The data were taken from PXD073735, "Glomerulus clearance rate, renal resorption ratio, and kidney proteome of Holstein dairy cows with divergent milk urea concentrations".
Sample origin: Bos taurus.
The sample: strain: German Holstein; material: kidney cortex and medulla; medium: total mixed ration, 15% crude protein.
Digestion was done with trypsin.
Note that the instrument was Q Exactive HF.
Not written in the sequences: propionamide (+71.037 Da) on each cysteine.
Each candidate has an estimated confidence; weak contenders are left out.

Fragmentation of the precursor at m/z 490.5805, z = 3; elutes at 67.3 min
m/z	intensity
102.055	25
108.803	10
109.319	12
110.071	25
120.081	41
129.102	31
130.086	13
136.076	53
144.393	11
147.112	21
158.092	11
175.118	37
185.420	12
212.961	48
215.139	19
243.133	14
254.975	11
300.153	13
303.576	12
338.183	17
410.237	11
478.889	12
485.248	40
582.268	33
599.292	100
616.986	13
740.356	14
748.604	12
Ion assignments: 175.118 is y1; 338.183 is y2; 485.248 is y3; 599.292 is y4; 243.133 is b2; 300.153 is b3; 158.092 is y1-NH3; 582.268 is y4-NH3; 215.139 is a2; 102.055 is imm. E; 120.081 is imm. F; 136.076 is imm. Y
Matches: {"LEGLTDEINFYR": "99%"}
Modified residues: none
Molecular formula: C66H100N16O22
Calculated mass: 1468.7198 Da
Error: -0.1 ppm
Explained intensity: 60%
Bonds covered: 6 of 11